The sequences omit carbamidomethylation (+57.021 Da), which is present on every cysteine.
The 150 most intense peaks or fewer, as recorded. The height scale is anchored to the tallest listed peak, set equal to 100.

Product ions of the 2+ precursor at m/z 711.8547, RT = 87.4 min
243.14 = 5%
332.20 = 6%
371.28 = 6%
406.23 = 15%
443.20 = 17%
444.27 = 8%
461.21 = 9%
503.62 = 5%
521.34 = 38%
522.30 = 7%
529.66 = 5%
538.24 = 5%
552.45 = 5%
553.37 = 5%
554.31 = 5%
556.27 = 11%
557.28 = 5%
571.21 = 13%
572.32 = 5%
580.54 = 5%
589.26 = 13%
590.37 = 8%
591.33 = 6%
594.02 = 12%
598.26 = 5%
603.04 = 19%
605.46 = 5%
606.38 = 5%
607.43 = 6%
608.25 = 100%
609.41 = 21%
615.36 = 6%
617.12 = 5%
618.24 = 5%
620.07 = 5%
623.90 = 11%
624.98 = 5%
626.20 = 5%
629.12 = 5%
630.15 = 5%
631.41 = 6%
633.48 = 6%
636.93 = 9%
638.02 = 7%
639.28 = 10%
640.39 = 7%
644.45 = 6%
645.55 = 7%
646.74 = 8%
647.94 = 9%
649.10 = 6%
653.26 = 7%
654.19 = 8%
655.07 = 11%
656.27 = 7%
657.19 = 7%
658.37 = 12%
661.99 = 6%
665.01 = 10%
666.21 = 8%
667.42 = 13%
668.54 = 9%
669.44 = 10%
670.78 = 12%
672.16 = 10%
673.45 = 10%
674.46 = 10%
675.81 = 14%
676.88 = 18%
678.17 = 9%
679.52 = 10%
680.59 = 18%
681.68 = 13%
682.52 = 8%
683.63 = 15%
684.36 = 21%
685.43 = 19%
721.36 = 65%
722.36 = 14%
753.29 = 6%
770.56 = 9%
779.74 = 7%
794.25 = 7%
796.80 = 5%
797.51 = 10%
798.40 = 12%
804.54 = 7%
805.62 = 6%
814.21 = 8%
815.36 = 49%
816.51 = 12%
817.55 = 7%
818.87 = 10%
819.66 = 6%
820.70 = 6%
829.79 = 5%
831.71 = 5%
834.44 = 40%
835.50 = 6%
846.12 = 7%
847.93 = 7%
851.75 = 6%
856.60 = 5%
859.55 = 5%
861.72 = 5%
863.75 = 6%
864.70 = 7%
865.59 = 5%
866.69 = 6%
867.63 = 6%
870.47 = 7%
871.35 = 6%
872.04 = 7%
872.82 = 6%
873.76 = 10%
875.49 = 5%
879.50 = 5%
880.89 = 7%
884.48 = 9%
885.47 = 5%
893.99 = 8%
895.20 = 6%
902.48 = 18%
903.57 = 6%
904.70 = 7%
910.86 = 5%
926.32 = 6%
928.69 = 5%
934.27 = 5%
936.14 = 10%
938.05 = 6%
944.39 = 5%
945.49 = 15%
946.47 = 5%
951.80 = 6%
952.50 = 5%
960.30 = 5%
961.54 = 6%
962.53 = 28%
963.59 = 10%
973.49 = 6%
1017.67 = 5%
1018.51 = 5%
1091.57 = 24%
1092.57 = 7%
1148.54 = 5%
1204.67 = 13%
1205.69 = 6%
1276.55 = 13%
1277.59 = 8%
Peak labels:
  406.23 y3 +MQK
  521.34 y4 +D
  608.25 y5 +S
  721.36 y6 +L
  834.44 y7 +I
  962.53 y8 +Q
  1091.57 y9 +E
  1204.67 y10 +L
  603.04 y10++
  332.20 b3 +SML
  461.21 b4 +E
  589.26 b5 +Q
  815.36 b7 +IL
  902.48 b8 +S
  1148.54 b10 +DM
  1276.55 b11 +Q
  945.49 y8-NH3
  443.20 b4-H2O
  571.21 b5-H2O
  684.36 b6-H2O
  797.51 b7-H2O
  798.40 b7-NH3
  884.48 b8-H2O
  522.30 y4 isotope
  609.41 y5 isotope
  722.36 y6 isotope
  816.51 b7 isotope
  835.50 y7 isotope
  903.57 b8 isotope
  946.47 y8-NH3 isotope
  963.59 y8 isotope
  1092.57 y9 isotope
  1205.69 y10 isotope
  1277.59 b11 isotope
First choice: SMLEQILSDMQK [99%]
Mods: none
Formula: C59H103N15O21S2
Bond coverage: 10 of 11
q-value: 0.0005
Neutral mass: 1421.695 Da
Order not shown by the fragments: S1-M2

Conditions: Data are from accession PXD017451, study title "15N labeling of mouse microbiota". The protein sample was treated with trypsin for digestion. Instrument and fragmentation method: LTQ Orbitrap Elite, CID. Fragment m/z values are accurate only to about 0.5.